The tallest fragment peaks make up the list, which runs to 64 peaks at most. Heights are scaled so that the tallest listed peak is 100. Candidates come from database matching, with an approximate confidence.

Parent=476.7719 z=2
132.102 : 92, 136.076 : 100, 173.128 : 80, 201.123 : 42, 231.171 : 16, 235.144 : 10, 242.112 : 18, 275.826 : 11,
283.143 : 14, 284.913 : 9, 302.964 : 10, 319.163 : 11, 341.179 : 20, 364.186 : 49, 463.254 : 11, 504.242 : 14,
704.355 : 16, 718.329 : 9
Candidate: SLYVSATVI
ID confidence: possible
Not ruled out: SIYVSATVI, possible
These differ only by I and L, which have the same mass.
Marked peaks, assuming the first:
136.076 → imm. Y
132.102 → y_1
173.128 → a_2
364.186 → b_3
201.123 → b_2
704.355 → b_7-H2O
231.171 → y_2
463.254 → b_4

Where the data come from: The sample derives from Homo sapiens. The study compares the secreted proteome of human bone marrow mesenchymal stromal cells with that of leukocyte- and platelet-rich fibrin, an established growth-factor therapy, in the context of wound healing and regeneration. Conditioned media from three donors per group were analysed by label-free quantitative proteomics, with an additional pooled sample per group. Sample details: material: L-PRF conditioned medium; extract: conditioned medium, 3 kDa ultrafiltration. Proteolytic enzyme: trypsin. Instrument used: LTQ Orbitrap Elite. Fragmentation used: HCD.